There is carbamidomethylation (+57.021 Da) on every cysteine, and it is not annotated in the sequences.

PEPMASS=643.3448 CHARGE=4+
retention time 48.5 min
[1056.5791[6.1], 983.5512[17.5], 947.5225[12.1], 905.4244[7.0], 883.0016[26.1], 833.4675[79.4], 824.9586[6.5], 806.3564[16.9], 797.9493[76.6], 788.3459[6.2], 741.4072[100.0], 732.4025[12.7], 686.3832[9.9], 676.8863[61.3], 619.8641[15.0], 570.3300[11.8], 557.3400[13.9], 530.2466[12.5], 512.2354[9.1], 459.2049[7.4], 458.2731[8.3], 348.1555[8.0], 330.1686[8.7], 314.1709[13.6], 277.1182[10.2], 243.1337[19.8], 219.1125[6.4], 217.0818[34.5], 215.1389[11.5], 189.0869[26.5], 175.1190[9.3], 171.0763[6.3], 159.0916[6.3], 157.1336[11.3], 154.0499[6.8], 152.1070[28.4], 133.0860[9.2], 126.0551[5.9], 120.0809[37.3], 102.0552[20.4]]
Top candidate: SELEAFEVALENVRPTVEVK[Crotonyl]SR
Probability: 99%
Calculated mass: 2569.3388 Da | Cleavages seen: 17 of 21 | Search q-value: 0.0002 | Stretches of unproven order: S1-E2, P15-V17, K20-S21
Labelled peaks: 102.0552 immonium E | 120.0809 immonium F | 175.1190 y1 | 189.0869 a2 | 215.1389 int. EL-CO | 217.0818 b2 | 219.1125 int. AF | 243.1337 int. EL | 277.1182 int. FE | 314.1709 int. LEA | 330.1686 b3 | 348.1555 int. EAF | 458.2731 y3 | 459.2049 b4 | 512.2354 b5-H2O | 530.2466 b5 | 557.3400 y4 | 570.3300 y9++ | 619.8641 y10++ | 676.8863 y11++ | 686.3832 y5 | 732.4025 y12-H2O++ | 741.4072 y12++ | 788.3459 b7-H2O | 797.9493 y13++ | 806.3564 b7 | 824.9586 y14-NH3++ | 833.4675 y14++ | 883.0016 y15++ | 905.4244 b8 | 947.5225 y16++ | 983.5512 y8 | 1056.5791 y18++

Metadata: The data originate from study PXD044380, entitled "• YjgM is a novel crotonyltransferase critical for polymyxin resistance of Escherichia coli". Sample source (organism): Escherichia coli. Conditions of this sample: material: whole-cell protein; genotype: wild type; extract: crotonyl-lysine peptide enrichment. Protease: trypsin. Instrument: Q Exactive, HCD.